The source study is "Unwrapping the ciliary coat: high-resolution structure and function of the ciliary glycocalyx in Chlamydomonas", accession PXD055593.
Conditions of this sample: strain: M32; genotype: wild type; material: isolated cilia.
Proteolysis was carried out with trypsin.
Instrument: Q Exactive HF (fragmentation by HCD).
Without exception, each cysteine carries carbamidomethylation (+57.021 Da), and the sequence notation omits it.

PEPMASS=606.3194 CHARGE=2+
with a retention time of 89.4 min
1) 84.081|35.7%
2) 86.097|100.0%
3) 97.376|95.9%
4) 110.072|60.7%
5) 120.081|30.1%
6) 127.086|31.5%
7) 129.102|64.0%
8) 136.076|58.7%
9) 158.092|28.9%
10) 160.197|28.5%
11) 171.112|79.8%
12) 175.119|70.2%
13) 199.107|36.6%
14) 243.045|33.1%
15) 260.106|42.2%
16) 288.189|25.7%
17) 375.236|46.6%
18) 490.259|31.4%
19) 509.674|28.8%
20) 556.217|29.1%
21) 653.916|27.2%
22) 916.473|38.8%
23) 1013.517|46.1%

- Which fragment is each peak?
  175.119 [y1], 375.236 [y3], 490.259 [y4], 916.473 [y8], 1013.517 [y9], 199.107 [b2], 158.092 [y1-NH3], 171.112 [a2], 86.097 [Imm-L/I]

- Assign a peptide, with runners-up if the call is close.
  TPPPITDDLSR
Estimated confidence: secure, 99%
Close rivals: none found

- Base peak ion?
  m/z 86.097 represents Imm-L/I, namely the immonium ion of leucine or isoleucine.

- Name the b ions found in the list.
  b2.

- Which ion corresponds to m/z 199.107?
  m/z 199.107 is labelled b2, which refers to the first 2 residues (TP), charge 1+.

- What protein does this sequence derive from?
  Dynein alpha chain, flagellar outer arm (ODA11, Q39610), residues 3758 to 3768 (other genes whose proteins hold it: 1).